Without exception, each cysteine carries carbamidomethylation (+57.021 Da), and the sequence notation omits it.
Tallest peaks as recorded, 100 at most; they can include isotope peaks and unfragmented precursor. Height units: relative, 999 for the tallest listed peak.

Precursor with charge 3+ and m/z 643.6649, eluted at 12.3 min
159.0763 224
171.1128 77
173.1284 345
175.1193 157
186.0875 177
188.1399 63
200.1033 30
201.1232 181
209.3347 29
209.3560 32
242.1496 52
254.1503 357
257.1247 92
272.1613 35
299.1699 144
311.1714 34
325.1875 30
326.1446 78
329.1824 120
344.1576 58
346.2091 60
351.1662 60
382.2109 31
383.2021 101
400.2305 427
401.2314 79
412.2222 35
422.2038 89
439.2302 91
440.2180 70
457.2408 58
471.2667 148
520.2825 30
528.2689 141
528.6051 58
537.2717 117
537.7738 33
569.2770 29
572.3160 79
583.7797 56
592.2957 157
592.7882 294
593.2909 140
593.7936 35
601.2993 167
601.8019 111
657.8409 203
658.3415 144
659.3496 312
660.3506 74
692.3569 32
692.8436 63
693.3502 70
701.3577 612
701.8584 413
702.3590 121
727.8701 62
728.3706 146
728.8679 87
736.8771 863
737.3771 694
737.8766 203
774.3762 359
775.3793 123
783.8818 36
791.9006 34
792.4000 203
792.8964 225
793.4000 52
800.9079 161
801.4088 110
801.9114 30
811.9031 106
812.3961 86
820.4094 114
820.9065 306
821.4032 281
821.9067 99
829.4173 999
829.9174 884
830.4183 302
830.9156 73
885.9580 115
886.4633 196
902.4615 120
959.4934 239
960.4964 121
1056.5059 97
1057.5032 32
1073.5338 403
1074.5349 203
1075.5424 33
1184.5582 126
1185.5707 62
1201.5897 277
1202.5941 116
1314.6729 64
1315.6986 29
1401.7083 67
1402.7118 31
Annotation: {"175.1193": "y1+", "400.2305": "y3+", "471.2667": "y4+", "572.3160": "y5+", "659.3496": "y6+", "774.3762": "y7+", "902.4615": "y8+", "959.4934": "y9+", "1073.5338": "y10+", "537.2717": "y10++", "1201.5897": "y11+", "601.2993": "y11++", "1314.6729": "y12+", "657.8409": "y12++", "1401.7083": "y13+", "701.3577": "y13++", "736.8771": "y14++", "800.9079": "y15++", "829.4173": "y16++", "885.9580": "y17++", "159.0763": "b2+", "272.1613": "b3+", "329.1824": "b4+", "457.2408": "b5+", "383.2021": "y3-NH3+", "1056.5059": "y10-NH3+", "1184.5582": "y11-NH3+", "592.2957": "y11-H2O++", "592.7882": "y11-NH3++", "692.3569": "y13-H2O++", "692.8436": "y13-NH3++", "727.8701": "y14-H2O++", "728.3706": "y14-NH3++", "791.9006": "y15-H2O++", "792.4000": "y15-NH3++", "820.4094": "y16-H2O++", "820.9065": "y16-NH3++", "254.1503": "b3-H2O+", "311.1714": "b4-H2O+", "439.2302": "b5-H2O+", "440.2180": "b5-NH3+", "171.1128": "internal LG", "173.1284": "internal SL-CO", "186.0875": "internal GQ", "200.1033": "internal QA", "201.1232": "internal SL", "242.1496": "internal IQ", "257.1247": "internal GQA", "299.1699": "internal LGQ", "344.1576": "internal GQAS", "401.2314": "y3+ M+1", "537.7738": "y10++ M+1", "593.2909": "y11-NH3++ M+1", "593.7936": "y11-NH3++ M+2", "601.8019": "y11++ M+1", "658.3415": "y12++ M+1", "660.3506": "y6+ M+1", "693.3502": "y13-NH3++ M+1", "701.8584": "y13++ M+1", "702.3590": "y13++ M+2", "728.8679": "y14-NH3++ M+1", "737.3771": "y14++ M+1", "737.8766": "y14++ M+2", "775.3793": "y7+ M+1", "792.8964": "y15-NH3++ M+1", "793.4000": "y15-NH3++ M+2", "801.4088": "y15++ M+1", "801.9114": "y15++ M+2", "821.4032": "y16-NH3++ M+1", "821.9067": "y16-NH3++ M+2", "829.9174": "y16++ M+1", "830.4183": "y16++ M+2", "830.9156": "y16++ M+3", "886.4633": "y17++ M+1", "960.4964": "y9+ M+1", "1057.5032": "y10-NH3+ M+1", "1074.5349": "y10+ M+1", "1075.5424": "y10+ M+2", "1185.5707": "y11-NH3+ M+1", "1202.5941": "y11+ M+1", "1402.7118": "y13+ M+1"}
Best hit: ASLGQASIQNGKDSTAPQR (high)
Monoisotopic mass: 1927.9712 Da
Precursor mass error: +0.9 ppm
Explained intensity: 93%
Bond coverage: 16 of 18
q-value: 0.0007
Observed mass: 1927.973 Da
Residues the ladder does not order: A1-S2, P17-Q18

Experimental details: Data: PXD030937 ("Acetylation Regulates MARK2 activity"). This sample is of Homo sapiens origin. Sample conditions: strain: 293A; material: immunopurified MARK2 gel band from transfected cells; genotype: MARK2-K82R (kinase inactive) overexpression. Digestion was done with trypsin. Instrument used: Q Exactive HF. Fragmentation used: HCD.